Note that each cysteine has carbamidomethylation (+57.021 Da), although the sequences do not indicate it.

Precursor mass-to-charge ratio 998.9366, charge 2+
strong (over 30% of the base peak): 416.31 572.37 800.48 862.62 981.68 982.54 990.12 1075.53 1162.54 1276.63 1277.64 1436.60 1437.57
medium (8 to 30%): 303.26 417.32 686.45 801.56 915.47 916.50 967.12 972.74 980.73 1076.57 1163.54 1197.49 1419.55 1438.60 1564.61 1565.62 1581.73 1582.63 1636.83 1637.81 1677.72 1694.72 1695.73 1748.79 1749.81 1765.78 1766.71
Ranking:
- CLSSLCNSCDNNGVLAGR | 0.99
Modified residues: only the fixed ones; Precursor mass error: +1.3 ppm; Explained intensity: 82%; Cleavages seen: 13 of 17; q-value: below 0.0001; Neutral mass: 1995.859 Da; Residues whose order the peaks leave open: C1-L2, S4-L5, G13-V14, G17-R18
Ions assigned:
y(3): 303.26
y(4): 416.31
y(4) M+1: 417.32
y(6): 572.37
y(7): 686.45
y(8): 800.48
y(8) M+1: 801.56
y(16)(2+): 862.62
y(9): 915.47
y(9) M+1: 916.50
precursor-18(2+): 990.12
y(10): 1075.53
y(10) M+1: 1076.57
y(11): 1162.54
y(11) M+1: 1163.54
b(10): 1197.49
y(12): 1276.63
y(12) M+1: 1277.64
y(13)-17: 1419.55
y(13): 1436.60
y(13) M+1: 1437.57
b(14)-17: 1564.61
b(14)-17 M+1: 1565.62
b(14): 1581.73
b(14) M+1: 1582.63
y(15): 1636.83
y(15) M+1: 1637.81
b(15)-17: 1677.72
b(15): 1694.72
b(15) M+1: 1695.73
b(16)-17: 1748.79
b(16)-17 M+1: 1749.81
b(16): 1765.78
b(16) M+1: 1766.71

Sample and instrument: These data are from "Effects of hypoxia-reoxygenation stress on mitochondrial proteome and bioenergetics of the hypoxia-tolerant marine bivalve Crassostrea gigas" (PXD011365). Biological source: Magallana gigas. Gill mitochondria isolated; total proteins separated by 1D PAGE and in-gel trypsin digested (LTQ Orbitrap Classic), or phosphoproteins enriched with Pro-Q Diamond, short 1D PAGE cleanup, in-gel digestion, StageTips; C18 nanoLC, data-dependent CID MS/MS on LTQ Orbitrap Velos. Sample details: material: gill mitochondria; extract: phosphoprotein-enriched mitochondrial proteins. The peptides come from proteins digested with trypsin. MS2 resolution: low (0.5 m/z tolerance).